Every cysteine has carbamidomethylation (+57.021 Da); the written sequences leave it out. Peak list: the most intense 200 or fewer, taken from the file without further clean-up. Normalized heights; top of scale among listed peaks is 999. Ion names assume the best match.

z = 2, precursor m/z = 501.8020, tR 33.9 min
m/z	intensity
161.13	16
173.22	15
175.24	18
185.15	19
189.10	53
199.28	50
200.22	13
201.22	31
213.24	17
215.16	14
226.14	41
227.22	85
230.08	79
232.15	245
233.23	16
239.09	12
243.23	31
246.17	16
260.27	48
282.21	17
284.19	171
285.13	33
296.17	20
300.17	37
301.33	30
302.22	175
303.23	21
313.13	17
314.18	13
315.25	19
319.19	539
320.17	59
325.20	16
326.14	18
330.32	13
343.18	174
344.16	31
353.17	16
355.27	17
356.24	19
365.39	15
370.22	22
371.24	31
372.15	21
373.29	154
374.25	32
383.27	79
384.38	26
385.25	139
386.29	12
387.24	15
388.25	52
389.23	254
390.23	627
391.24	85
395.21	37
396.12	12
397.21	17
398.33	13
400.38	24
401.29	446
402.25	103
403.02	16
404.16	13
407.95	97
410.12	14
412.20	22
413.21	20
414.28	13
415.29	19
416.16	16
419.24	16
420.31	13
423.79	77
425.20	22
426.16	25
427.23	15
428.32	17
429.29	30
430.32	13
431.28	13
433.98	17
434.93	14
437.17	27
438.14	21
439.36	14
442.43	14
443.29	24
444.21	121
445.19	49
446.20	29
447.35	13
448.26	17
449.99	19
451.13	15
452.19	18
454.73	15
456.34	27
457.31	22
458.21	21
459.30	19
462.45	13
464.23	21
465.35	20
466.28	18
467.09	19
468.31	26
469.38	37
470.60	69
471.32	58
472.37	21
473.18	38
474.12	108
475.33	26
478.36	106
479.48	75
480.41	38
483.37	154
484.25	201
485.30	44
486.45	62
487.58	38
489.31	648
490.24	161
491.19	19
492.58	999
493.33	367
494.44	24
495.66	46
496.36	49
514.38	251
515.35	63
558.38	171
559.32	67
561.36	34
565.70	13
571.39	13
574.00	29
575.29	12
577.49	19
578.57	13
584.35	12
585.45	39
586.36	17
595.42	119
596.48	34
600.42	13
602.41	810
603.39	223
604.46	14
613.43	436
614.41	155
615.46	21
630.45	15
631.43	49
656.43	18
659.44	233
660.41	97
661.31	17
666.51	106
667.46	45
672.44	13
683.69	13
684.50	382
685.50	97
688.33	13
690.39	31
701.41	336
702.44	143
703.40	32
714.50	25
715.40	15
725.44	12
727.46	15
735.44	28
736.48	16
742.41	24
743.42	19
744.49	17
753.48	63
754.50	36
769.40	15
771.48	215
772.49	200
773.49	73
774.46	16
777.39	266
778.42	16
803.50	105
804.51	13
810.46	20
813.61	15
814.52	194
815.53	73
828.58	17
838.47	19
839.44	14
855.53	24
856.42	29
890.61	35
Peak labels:
  232.15 y2
  319.19 y3
  390.23 y4
  489.31 y5
  602.41 y6
  701.41 y7
  814.52 y8
  407.95 y8²⁺
  189.10 b2
  302.22 b3
  401.29 b4
  514.38 b5
  613.43 b6
  684.50 b7
  771.48 b8
  471.32 y5-H2O
  284.19 b3-H2O
  383.27 b4-H2O
  496.36 b5-H2O
  595.42 b6-H2O
  666.51 b7-H2O
  753.48 b8-H2O
  373.29 a4
  492.58 prec-H2O²⁺
  384.38 b4-H2O M+1
  391.24 y4 M+1
  402.25 b4 M+1
  490.24 y5 M+1
  515.35 b5 M+1
  596.48 b6-H2O M+1
  603.39 y6 M+1
  614.41 b6 M+1
  667.46 b7-H2O M+1
  685.50 b7 M+1
  702.44 y7 M+1
  754.50 b8-H2O M+1
  815.53 y8 M+1
Sequences that fit:
- TSLVLVASGR [very high]
Modifications: none; Formula: C43H79N13O14; Calculated monoisotopic mass: 1001.5869 Da; Error: +2.5 ppm; Share of listed intensity explained: 57%; Bonds covered: 7 of 9; Precursor neutral mass: 1001.589 Da; Cleavage: one end was not made by the enzyme; Order not shown by the fragments: T1-S2, G9-R10

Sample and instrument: Conditions of this sample: run type: standard; material: synthetic tryptic peptide pool. Precursors were fragmented using CID; instrument: Orbitrap Fusion ETD. Fragment tolerance: 0.5 m/z. These are synthetic peptides, not a digest.